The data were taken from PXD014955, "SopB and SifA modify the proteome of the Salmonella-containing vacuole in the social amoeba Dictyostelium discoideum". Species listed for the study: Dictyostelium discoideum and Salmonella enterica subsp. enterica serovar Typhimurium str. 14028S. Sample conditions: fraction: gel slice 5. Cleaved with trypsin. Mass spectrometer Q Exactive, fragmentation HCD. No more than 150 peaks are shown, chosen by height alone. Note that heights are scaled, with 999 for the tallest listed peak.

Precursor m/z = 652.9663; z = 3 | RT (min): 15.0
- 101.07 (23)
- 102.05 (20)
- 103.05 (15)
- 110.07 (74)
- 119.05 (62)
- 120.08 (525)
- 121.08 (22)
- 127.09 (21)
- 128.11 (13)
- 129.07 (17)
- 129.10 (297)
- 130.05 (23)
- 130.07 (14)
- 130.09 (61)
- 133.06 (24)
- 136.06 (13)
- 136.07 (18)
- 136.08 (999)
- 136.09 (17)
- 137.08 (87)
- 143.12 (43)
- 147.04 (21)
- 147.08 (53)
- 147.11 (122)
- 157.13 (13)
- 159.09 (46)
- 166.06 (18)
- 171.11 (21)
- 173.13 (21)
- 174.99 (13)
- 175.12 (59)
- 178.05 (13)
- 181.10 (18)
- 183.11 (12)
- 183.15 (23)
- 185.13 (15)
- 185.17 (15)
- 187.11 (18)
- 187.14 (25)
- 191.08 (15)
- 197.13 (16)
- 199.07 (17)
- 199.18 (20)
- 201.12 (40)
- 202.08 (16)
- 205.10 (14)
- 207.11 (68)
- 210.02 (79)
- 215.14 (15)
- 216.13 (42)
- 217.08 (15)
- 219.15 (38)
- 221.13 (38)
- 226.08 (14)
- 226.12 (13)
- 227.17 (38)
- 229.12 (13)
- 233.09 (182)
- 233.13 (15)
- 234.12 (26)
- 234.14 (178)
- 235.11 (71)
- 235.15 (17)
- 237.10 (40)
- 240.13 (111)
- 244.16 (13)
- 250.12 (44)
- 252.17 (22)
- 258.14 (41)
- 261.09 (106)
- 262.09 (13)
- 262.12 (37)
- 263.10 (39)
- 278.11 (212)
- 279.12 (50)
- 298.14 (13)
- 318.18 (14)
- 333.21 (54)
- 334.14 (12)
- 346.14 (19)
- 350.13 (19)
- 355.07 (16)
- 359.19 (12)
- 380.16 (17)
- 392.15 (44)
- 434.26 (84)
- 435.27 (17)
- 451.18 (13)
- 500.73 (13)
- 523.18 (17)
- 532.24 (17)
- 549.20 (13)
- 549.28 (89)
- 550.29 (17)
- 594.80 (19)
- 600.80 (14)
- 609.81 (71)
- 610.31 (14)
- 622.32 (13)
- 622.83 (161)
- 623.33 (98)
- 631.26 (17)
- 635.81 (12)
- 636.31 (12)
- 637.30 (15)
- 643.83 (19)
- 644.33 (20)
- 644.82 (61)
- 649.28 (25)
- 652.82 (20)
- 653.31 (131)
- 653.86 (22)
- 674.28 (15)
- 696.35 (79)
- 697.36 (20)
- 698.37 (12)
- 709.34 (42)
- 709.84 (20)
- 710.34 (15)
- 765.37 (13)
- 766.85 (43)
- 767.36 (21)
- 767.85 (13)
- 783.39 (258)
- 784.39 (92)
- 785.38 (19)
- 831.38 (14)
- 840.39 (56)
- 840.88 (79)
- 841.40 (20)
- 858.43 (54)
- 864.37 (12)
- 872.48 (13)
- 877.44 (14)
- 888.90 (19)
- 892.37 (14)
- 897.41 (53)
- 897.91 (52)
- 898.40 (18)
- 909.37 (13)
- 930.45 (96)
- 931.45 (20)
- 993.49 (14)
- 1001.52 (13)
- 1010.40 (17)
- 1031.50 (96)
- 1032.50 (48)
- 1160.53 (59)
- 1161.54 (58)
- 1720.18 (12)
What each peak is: 147.11 [y1 +K], 234.14 [y2 +S], 333.21 [y3 +V], 434.26 [y4 +T], 549.28 [y5 +D], 696.35 [y6 +F], 783.39 [y7 +S], 930.45 [y8 +F], 1031.50 [y9 +T], 1160.53 [y10 +E], 644.82 [y11 2+ +K], 709.34 [y12 2+ +E], 766.85 [y13 2+ +D], 840.39 [y14 2+ +F], 897.41 [y15 2+ +N], 278.11 [b2 +YN], 631.26 [b10 2+], 129.10 [y1-H2O], 130.09 [y1-NH3], 216.13 [y2-H2O], 765.37 [y7-H2O], 635.81 [y11-H2O 2+], 636.31 [y11-NH3 2+], 831.38 [y14-H2O 2+], 888.90 [y15-NH3 2+], 261.09 [b2-NH3], 523.18 [b4-NH3], 1010.40 [b8-NH3], 250.12 [a2], 173.13 [internal TV-CO], 183.11 [internal TV-H2O], 187.11 [internal VS], 199.07 [internal DT-H2O], 201.12 [internal TV], 207.11 [internal FS-CO], 217.08 [internal DT], 234.12 [internal NF-CO], 235.11 [internal FS], 240.13 [internal EK-H2O], 258.14 [internal EK], 262.12 [internal NF], 263.10 [internal FD], 350.13 [internal SFD], 359.19 [internal KET], 392.15 [internal FDE], 451.18 [internal SFDT], 102.05 [imm(E)], 120.08 [imm(F)], 136.08 [imm(Y)], 121.08 [imm(F) M+1], 137.08 [imm(Y) M+1], 235.15 [y2 M+1], 262.09 [b2-NH3 M+1], 279.12 [b2 M+1], 435.27 [y4 M+1], 550.29 [y5 M+1], 697.36 [y6 M+1], 698.37 [y6 M+2], 709.84 [y12 2+ M+1], 710.34 [y12 2+ M+2], 784.39 [y7 M+1], 897.91 [y15 2+ M+1], 898.40 [y15 2+ M+2], 931.45 [y8 M+1], 1032.50 [y9 M+1], 1161.54 [y10 M+1]
Candidate sequences:
  YNFDEKETFSFDTVSK, probability 0.99
Mods: none
Calculated monoisotopic mass: 1955.8789 Da
Mass error: -0.9 ppm
Matched intensity: 67%
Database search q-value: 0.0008
Protein match: Protein disulfide-isomerase 2 (pdi2, Q54EN4)
Location: 336-351
Protein's organism: Dictyostelium discoideum
Observed mass: 1955.877 Da
Residues whose order the peaks leave open: none